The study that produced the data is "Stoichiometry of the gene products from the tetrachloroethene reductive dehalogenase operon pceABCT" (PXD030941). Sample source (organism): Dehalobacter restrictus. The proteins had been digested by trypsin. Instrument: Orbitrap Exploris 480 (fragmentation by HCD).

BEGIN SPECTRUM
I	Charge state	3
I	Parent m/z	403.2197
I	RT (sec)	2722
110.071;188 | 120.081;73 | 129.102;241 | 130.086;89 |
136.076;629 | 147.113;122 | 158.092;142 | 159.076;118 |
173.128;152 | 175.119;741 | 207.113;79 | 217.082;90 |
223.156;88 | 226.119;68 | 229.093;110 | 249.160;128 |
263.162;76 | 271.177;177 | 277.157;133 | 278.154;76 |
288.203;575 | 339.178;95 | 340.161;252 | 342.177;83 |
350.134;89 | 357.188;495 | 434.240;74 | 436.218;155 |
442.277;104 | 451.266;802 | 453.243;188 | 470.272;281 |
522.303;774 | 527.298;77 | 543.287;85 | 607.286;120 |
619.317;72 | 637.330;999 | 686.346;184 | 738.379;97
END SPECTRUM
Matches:
* KNNLTDAYIR 99%
Modified residues: none | Precursor error: +1.3 ppm | Matched intensity: 80% | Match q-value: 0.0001 | Source protein: Branched-chain-amino-acid aminotransferase (ilvE, A0A857DHK8) | Measured neutral mass: 1206.637 Da | Residues the ladder does not order: K1-N3
Peak annotations: imm(Y) at 136.08 | y_1-NH3 at 158.09 | y_1 at 175.12 | int(TD) at 217.08 | b_2-NH3 at 226.12 | int(NN) at 229.09 | y_2-NH3 at 271.18 | b_5-H2O^2 at 277.16 | y_2 at 288.20 | b_3-H2O at 339.18 | b_3-NH3 at 340.16 | int(NNL) at 342.18 | int(DAY) at 350.13 | b_3 at 357.19 | y_3-NH3 at 434.24 | a_4 at 442.28 | y_3 at 451.27 | b_4-NH3 at 453.24 | b_4 at 470.27 | y_4 at 522.30 | y_5-H2O at 619.32 | y_5 at 637.33 | b_6 at 686.35 | y_6 at 738.38